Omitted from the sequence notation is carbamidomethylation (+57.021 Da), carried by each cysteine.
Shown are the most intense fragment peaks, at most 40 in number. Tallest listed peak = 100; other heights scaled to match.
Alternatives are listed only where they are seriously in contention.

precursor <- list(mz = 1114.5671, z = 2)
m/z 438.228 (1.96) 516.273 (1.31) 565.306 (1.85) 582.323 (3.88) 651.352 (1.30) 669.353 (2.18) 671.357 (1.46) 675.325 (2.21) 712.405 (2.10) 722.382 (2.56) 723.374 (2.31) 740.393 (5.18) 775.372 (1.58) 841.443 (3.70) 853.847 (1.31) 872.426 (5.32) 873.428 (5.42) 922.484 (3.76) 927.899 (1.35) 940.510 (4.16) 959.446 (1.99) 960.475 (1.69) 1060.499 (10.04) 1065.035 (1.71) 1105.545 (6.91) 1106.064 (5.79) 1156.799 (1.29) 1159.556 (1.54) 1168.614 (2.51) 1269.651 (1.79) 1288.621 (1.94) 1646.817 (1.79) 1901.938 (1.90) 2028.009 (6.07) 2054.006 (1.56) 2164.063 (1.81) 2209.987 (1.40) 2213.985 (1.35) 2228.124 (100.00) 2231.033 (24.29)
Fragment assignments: 2228.124 prec, 1060.499 y10, 1105.545 prec-H2O(2+), 2028.009 y20, 1106.064 prec-NH3(2+), 873.428 y17(2+), 872.426 y8, 740.393 b8, 940.510 b10, 582.323 b6, 922.484 b10-H2O, 841.443 b9, 722.382 b8-H2O, 1168.614 b12, 723.374 b8-NH3, 669.353 b7, 959.446 y9, 1288.621 y12, 565.306 b6-NH3, 1269.651 b13, 1646.817 y16, 1065.035 y21(2+), 775.372 y7, 1159.556 y11, 651.352 b7-H2O
Peptide call: VTQGPVSATVEVTSPTGFVQSH
Reliability: secure
Close rivals: nothing close
Mods: none; Formula: C97H154N26O34; Theoretical neutral mass: 2227.1121 Da; Precursor mass error: +3.4 ppm; Bonds covered: 13 of 21; Cleavage: one end was not made by the enzyme; Order not shown by the fragments: Q3-P5, T16-H22

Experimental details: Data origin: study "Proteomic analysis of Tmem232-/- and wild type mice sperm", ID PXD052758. The origin of the sample is Mus musculus. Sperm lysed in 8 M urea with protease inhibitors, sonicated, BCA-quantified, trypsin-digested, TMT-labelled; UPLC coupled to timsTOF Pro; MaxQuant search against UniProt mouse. The digesting enzyme was trypsin. The experiment used timsTOF Pro as its mass spectrometer. These are deconvoluted peaks, so an ion of higher charge, the precursor included, can appear at its 1+ m/z.